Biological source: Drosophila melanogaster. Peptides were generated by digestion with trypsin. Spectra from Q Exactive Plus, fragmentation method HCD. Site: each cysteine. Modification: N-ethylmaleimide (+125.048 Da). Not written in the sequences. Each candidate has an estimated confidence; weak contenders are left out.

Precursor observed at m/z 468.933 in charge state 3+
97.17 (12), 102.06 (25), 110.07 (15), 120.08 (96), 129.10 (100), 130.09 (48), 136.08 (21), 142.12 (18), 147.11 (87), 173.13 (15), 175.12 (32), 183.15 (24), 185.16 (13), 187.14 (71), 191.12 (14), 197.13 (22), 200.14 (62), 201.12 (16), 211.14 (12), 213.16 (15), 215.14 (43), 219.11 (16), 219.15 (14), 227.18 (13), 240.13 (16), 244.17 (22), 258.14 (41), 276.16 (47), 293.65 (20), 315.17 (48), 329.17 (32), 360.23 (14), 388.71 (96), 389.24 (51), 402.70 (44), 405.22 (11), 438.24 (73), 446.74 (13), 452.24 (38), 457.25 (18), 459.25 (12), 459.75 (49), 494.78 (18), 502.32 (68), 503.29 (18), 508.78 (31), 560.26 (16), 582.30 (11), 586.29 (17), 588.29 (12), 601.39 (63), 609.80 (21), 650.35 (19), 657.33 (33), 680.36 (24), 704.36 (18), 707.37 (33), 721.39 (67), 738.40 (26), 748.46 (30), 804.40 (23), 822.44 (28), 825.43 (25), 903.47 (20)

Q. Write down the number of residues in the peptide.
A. It has 12 residues.

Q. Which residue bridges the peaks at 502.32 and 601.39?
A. The separation is 99.07, consistent with valine (V) at residue mass 99.07.

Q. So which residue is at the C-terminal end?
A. Lysine, symbol K.

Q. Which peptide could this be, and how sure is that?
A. GRKDEAFVIIEK
Est. probability: 0.99

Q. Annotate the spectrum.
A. {"y1-18": 129.10, "immonium F": 120.08, "y1": 147.11, "y4": 502.32, "y5": 601.39, "y3": 389.24, "y1-17": 130.09, "y2": 276.16, "b7(2+)": 402.70, "y2-18": 258.14, "b8(2+)": 452.24, "b6": 657.33, "b6(2+)": 329.17, "b9(2+)": 508.78, "y6": 748.46, "immonium E": 102.06, "b7": 804.40, "b8": 903.47, "b5(2+)": 293.65, "b4": 457.25, "b5": 586.29, "internal FVI": 360.23}

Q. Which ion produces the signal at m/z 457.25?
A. m/z: 457.25 | Ion: b4 | Description: the first 4 residues (GRKD), charge 1+